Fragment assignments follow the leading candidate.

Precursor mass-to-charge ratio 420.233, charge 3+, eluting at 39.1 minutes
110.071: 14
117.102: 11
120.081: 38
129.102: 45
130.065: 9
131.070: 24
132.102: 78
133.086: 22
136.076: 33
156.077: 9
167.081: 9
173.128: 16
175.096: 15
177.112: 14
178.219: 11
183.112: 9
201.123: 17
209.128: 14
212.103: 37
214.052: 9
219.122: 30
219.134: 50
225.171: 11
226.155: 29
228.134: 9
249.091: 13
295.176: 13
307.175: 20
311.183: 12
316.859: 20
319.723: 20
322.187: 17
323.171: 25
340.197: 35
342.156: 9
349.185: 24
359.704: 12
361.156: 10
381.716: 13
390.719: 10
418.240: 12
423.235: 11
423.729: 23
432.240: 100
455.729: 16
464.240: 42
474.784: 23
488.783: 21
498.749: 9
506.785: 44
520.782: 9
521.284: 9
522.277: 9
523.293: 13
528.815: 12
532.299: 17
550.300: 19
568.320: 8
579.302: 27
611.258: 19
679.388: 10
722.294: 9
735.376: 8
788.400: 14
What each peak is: 132.10 is y(1) | 201.12 is y(2)-H2O | 209.13 is b(2)-NH3 | 219.13 is y(2) | 226.16 is b(2) | 322.19 is b(3)-H2O | 323.17 is b(3)-NH3 | 340.20 is b(3) | 381.72 is b(7)-H2O^2 | 390.72 is b(7)^2 | 455.73 is b(8)-NH3^2 | 464.24 is b(8)^2 | 520.78 is b(9)^2 | 521.28 is b(9)^2 isotope | 679.39 is b(6)
Sequence: KPNPNKTM[+15.9949]ISL
Estimated confidence: confident, 99%
Calculated mass: 1257.6751 Da
Matched intensity: 29%
Bond coverage: 7 of 10
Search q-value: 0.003
Protein's organism: Homo sapiens
Measured neutral mass: 1257.677 Da
Residues the ladder does not order: K1-P2, P4-K6

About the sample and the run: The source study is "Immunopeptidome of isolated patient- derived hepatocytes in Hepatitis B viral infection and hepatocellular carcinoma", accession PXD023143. Taxonomy: Homo sapiens. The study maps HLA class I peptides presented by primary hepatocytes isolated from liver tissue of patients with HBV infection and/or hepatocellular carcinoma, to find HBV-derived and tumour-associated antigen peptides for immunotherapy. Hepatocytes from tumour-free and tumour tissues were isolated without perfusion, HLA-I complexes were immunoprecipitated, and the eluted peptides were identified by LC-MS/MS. Sample conditions: extract: HLA-I bound peptides (immunoprecipitation). Which protease was used? None; the peptides were measured undigested. Fragmentation by HCD; spectra measured on Orbitrap Fusion Lumos.